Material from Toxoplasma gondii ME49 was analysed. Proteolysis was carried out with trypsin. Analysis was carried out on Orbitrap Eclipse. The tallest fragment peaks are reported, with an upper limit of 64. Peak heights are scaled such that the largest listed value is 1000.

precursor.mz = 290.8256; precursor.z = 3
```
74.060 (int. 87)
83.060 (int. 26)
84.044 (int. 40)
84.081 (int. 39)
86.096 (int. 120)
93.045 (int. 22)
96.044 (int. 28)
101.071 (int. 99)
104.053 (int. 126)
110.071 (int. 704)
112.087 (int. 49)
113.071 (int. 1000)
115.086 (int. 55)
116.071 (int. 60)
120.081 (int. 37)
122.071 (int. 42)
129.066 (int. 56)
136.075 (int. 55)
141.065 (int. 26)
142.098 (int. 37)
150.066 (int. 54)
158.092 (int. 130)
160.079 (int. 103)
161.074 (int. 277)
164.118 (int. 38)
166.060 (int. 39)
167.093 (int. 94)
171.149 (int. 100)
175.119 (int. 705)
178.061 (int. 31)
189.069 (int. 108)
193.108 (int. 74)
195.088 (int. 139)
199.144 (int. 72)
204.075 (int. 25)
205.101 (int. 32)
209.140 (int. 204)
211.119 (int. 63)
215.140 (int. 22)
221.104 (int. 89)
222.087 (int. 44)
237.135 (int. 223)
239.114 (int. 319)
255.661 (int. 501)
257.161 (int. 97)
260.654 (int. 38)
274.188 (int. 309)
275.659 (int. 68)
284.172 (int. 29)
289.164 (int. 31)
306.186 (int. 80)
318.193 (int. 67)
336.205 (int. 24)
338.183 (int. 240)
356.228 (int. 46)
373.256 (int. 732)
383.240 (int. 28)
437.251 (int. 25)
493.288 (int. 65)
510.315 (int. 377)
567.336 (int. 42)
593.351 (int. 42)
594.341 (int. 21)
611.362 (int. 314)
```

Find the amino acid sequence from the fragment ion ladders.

At charge 3+, a precursor m/z of 290.8256 gives a neutral mass of 869.455 Da.

The y ions, taken from the C-terminus, build up from water plus a proton (19.018):
y1 175.119: +156.101 = R
y2 274.188: +99.069 = V
y3 373.256: +99.068 = V
y4 510.315: +137.059 = H
y5 611.362: +101.047 = T
Last y -> MH+ (whole peptide): 259.10 = a gap that fits C(+57.02) + V, or M + Q (order open)

From these steps alone: [259.10 Da]THVVR.

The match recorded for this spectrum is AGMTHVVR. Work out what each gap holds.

AGM weighs 259.099, for the gap of 259.10.
Peptide mass: 869.454 Da (calculated).

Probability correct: 0.99
Ions assigned: Imm-T 74.060, a2+ 101.071, Imm-M 104.053, Imm-H 110.071, Imm-R-NH3 112.087, b2+ 129.066, y1-NH3+ 158.092, internal-GM-CO 161.074, internal-VV-CO 171.149, y1+ 175.119, internal-GM 189.069, internal-VV 199.144, internal-HV-CO 209.140, internal-TH-CO 211.119, internal-TH-H2O 221.104, internal-HV 237.135, internal-TH 239.114, y4++ 255.661, y2-NH3+ 257.161, y2+ 274.188, y5++ 306.186, internal-HVV 336.205, internal-THV 338.183, y3-NH3+ 356.228, y3+ 373.256, internal-THVV 437.251, y4-NH3+ 493.288, y4+ 510.315, y5-H2O+ 593.351, y5-NH3+ 594.341, y5+ 611.362